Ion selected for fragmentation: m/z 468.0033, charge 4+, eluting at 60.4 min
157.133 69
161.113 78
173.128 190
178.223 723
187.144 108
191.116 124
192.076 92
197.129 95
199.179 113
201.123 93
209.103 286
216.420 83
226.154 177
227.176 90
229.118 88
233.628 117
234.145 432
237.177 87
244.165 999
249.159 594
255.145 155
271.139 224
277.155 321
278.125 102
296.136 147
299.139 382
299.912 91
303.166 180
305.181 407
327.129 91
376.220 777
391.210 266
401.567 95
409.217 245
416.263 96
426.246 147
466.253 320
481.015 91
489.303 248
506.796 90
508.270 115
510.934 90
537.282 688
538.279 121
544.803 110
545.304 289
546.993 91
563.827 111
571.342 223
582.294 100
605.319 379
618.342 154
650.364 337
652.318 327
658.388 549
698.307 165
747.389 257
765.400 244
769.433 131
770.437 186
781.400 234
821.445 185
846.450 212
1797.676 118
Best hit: AHSIQIMK(gg)VEEIAASK (0.99)
Monoisotopic mass: 1867.9826 Da; Precursor mass error: +0.8 ppm; Intensity explained: 34%; Taxon: Homo sapiens; Neutral mass: 1867.984 Da; Order not shown by the fragments: A1-H2, S15-K16
Peak identities:
209.103: b2
234.145: y2
278.125: b3-H2O
296.136: b3
305.181: y3
376.220: y4
391.210: b7++
409.217: b4
489.303: y5
537.282: b5
544.803: y9++
618.342: y6
650.364: b6
747.389: y7
781.400: b7
846.450: y8

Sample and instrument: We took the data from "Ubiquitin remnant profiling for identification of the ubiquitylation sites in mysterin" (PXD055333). The sample was taken from Homo sapiens. The sample: strain: HEK293T; material: cells; genotype: mysterin ATPase mutant (K2426A/K2775A) overexpression; extract: K-ε-GG ubiquitin remnant peptide enrichment. Digested with trypsin. Data were collected with HCD fragmentation on Orbitrap Fusion Lumos.